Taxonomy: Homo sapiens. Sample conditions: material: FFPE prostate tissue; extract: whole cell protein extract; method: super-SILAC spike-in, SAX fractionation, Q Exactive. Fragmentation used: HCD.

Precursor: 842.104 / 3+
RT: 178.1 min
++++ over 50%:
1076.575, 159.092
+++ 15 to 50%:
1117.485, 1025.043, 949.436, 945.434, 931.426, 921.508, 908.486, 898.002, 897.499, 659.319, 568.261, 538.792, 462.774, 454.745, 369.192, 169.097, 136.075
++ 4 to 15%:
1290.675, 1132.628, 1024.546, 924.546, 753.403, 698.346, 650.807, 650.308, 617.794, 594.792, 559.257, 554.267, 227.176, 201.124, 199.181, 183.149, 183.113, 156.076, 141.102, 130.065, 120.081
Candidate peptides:
1) EPAIHSEGQWVTLPAPLDTINVH	highly likely, 90%
Formula: C114H174N30O35; Theoretical neutral mass: 2523.2758 Da; Share of listed intensity explained: 59%; Bond coverage: 8 of 22; Observed mass: 2523.290 Da; Order taken from the database: E1-Q9, T12-L13, P14-A15, P16-L17, D18-I20, N21-V22
Marked peaks: {"y10": 1076.575, "immonium W": 159.092, "y8": 908.486, "b9-H2O": 931.426, "b12-H2O(2+)": 659.319, "y8(2+)": 454.745, "y3": 369.192, "b9": 949.436, "int PA": 169.097, "y10(2+)": 538.792, "b10(2+)": 568.261, "y1": 156.076, "int PA-CO": 141.102, "y6": 698.346, "b11(2+)": 617.794, "int VT-H2O": 183.113, "int VT": 201.124, "b10-H2O(2+)": 559.257}